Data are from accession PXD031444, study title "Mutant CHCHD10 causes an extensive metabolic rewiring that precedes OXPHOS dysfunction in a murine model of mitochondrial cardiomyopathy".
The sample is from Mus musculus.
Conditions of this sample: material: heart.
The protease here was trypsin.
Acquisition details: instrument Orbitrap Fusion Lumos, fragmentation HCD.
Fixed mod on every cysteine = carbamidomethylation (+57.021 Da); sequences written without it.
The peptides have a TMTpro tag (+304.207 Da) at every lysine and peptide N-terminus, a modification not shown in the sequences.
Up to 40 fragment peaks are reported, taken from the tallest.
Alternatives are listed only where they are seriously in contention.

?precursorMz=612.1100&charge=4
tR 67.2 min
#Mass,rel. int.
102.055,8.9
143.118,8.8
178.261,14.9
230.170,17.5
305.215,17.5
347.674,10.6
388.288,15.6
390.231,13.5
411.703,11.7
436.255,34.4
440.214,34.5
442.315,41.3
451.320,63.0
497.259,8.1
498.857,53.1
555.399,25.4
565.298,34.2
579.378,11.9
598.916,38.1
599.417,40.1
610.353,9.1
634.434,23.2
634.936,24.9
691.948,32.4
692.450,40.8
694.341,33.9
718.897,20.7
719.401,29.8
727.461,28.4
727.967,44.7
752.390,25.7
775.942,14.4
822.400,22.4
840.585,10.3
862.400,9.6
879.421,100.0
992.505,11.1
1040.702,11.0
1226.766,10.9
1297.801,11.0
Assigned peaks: y1 +K 451.32 | y2(2+) +K 442.32 | y3(2+) +L 498.86 | y4(2+) +L 555.40 | y5(2+) +S 598.92 | y6(2+) +A 634.43 | y7(2+) +D 691.95 | y8(2+) +A 727.46 | b1 +M 436.26 | b2 +E 565.30 | b3 +E 694.34 | b4 +Q 822.40 | b5 +G 879.42 | b6 +L 992.51 | b5-NH3 862.40 | E immonium 102.06 | intact tag 305.22 | y5(2+) isotope 599.42 | y6(2+) isotope 634.94 | y7(2+) isotope 692.45 | y8(2+) isotope 727.97
Peptide: MEEQGLADASLLKK (almost certain)
Chemical formula: C89[13C]21H188N20[15N]6O32S
Theoretical neutral mass: 2444.4130 Da
Cleavages seen: 13 of 13
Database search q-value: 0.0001
Taxon: Mus musculus